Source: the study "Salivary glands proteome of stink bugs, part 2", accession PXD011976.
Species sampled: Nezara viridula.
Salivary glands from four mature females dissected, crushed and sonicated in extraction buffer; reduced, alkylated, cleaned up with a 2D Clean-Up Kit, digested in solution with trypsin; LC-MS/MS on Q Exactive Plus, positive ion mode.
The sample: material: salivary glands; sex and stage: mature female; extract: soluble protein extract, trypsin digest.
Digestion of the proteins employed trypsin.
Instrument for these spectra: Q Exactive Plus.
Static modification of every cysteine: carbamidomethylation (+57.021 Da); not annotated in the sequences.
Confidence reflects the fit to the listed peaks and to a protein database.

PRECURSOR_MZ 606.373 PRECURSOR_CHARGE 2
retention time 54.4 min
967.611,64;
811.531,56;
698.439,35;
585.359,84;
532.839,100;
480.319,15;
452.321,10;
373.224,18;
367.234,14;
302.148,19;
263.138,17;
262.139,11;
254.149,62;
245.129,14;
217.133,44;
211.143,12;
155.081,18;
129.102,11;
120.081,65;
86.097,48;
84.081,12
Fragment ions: 532.839 [y(10)^2] | 585.359 [y(5)] | 120.081 [immonium F] | 967.611 [y(9)] | 254.149 [internal PGV] | 811.531 [y(7)] | 86.097 [immonium L/I] | 217.133 [a(2)] | 698.439 [y(6)] | 302.148 [b(3)] | 155.081 [internal PG] | 480.319 [internal PGVLL] | 245.129 [b(2)] | 367.234 [internal PGVL] | 211.143 [internal LP] | 84.081 [immonium K-NH3] | 262.139 [y(2)] | 129.102 [y(1)-H2O]
Potential peptides:
1. FPGVLLPLIDK: very high, 99%
Elemental formula: C60H98N12O14
Calculated mass: 1210.7325 Da
Bonds covered: 7 of 10
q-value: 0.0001
Taxon: Nezara viridula
Measured neutral mass: 1210.731 Da